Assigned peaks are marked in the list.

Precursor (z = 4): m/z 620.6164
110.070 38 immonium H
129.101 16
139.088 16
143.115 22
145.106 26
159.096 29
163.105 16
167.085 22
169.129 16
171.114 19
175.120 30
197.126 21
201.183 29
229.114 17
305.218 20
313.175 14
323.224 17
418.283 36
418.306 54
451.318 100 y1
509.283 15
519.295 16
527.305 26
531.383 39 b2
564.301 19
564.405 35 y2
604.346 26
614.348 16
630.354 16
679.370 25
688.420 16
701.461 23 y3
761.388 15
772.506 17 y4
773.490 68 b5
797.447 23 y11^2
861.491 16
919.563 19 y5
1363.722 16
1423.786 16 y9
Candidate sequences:
#1 (+304.21)-LLGGQIGLEDFIFAHIK(+304.21) - secure
Mods: an iTRAQ 8-plex tag on the N-terminus and an iTRAQ 8-plex tag on K17 | Calculated mass: 2478.4460 Da | Protein match: PDZ domain-containing protein (GIPC1, A0ABI8ARS9) | Protein positions: 112-128

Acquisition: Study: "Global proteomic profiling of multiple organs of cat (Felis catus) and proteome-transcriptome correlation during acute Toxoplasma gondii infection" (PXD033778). The sample comes from Felis catus. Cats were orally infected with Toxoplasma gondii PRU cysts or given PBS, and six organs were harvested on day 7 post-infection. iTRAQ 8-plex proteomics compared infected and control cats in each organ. Recorded for this sample: time: 7 days post-infection. The digesting enzyme was trypsin. The peptides were measured on TripleTOF 5600.